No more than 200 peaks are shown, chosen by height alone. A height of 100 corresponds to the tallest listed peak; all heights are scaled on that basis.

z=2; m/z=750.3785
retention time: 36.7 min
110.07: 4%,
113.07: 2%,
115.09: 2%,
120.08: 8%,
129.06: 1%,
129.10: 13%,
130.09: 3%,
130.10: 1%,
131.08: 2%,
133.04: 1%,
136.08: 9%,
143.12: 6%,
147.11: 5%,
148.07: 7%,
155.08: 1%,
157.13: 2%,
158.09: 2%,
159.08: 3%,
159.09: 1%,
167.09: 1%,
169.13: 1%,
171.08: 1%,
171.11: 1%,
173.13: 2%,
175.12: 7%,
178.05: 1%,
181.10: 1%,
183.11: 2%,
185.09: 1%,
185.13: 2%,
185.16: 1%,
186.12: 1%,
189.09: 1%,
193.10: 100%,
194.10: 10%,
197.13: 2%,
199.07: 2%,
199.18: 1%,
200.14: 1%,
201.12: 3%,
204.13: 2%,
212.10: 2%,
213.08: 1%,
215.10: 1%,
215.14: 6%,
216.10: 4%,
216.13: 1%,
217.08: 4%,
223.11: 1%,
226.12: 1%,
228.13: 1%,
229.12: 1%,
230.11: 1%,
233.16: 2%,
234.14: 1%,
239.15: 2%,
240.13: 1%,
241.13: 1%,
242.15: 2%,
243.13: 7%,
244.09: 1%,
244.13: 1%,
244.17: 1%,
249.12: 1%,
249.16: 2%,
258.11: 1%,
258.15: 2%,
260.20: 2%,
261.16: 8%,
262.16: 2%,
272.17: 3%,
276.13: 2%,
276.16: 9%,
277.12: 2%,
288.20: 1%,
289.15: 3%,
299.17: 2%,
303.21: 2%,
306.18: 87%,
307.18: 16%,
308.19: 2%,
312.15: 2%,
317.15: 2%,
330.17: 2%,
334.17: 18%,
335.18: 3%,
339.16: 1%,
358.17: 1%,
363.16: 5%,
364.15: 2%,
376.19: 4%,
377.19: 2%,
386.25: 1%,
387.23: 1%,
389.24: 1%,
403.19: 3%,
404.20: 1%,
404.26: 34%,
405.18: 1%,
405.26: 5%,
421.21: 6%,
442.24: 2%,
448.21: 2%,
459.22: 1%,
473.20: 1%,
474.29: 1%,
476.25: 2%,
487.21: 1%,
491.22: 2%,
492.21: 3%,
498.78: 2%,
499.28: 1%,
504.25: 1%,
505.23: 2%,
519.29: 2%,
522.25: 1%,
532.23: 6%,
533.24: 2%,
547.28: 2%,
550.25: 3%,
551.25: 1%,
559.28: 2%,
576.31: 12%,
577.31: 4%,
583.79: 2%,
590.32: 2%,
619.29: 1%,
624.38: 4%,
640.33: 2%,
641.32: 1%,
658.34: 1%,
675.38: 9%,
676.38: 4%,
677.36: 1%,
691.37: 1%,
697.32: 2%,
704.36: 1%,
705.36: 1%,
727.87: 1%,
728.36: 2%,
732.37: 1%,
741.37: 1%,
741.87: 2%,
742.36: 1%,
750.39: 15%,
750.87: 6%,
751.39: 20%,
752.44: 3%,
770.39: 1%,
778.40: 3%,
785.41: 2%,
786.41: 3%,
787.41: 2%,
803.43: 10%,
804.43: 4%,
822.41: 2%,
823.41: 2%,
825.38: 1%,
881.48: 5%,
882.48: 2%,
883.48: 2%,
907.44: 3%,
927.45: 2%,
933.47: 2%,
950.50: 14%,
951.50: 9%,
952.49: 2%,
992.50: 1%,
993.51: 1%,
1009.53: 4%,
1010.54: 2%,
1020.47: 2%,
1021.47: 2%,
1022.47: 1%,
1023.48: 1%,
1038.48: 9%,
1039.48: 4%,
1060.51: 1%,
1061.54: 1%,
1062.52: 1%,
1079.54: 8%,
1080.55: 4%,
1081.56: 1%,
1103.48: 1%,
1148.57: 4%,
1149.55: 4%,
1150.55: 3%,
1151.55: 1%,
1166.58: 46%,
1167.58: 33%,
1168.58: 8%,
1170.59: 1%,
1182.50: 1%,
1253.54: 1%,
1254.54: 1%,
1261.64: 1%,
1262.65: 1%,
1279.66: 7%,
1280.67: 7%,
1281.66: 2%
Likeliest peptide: (+57.02)-YLSEFQVGDTRK (prob. 75%); or other (prob. 25%)
Precursor neutral mass: 1498.742 Da
Ion assignments:
120.08: imm F
129.10: y1-H2O
130.09: y1-NH3
130.10: y1-H2O M+1
136.08: imm Y
147.11: y1
173.13: LS-CO internal
183.11: LS-H2O internal
189.09: SE-CO internal
193.10: a1
194.10: a1 M+1
199.07: SE-H2O internal
200.14: QV-CO internal
201.12: LS internal
217.08: SE internal
228.13: QV internal
249.12: EF-CO internal
276.13: FQ internal
277.12: EF internal
303.21: y2
306.18: a2
307.18: a2 M+1
308.19: a2 M+2
312.15: LSE-H2O internal
330.17: LSE internal
334.17: b2
335.18: b2 M+1
364.15: SEF internal
386.25: y3-H2O
387.23: y3-NH3
403.19: b3-H2O
404.20: b3-H2O M+1
404.26: y3
405.18: EFQ internal
405.26: y3 M+1
421.21: b3
492.21: SEFQ internal
504.25: EFQV internal
519.29: y4
532.23: b4-H2O
533.24: b4-H2O M+1
550.25: b4
551.25: b4 M+1
559.28: y5-NH3
576.31: y5
577.31: y5 M+1
583.79: y10++
640.33: y11++
658.34: y6-NH3
675.38: y6
676.38: y6 M+1
697.32: b5
741.37: prec-H2O++
741.87: prec-NH3++
742.36: prec-NH3++ M+1
786.41: y7-NH3
787.41: y7-NH3 M+1
803.43: y7
804.43: y7 M+1
825.38: b6
933.47: y8-NH3
950.50: y8
951.50: y8 M+1
1061.54: y9-H2O
1062.52: y9-NH3
1079.54: y9
1080.55: y9 M+1
1081.56: y9 M+2
1148.57: y10-H2O
1149.55: y10-NH3
1150.55: y10-NH3 M+1
1151.55: y10-NH3 M+2
1166.58: y10
1167.58: y10 M+1
1168.58: y10 M+2
1261.64: y11-H2O
1279.66: y11
1280.67: y11 M+1
1281.66: y11 M+2

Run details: Organism(s): Phaeodactylum tricornutum. The digestion used trypsin. The instrument in this experiment was Q Exactive Plus.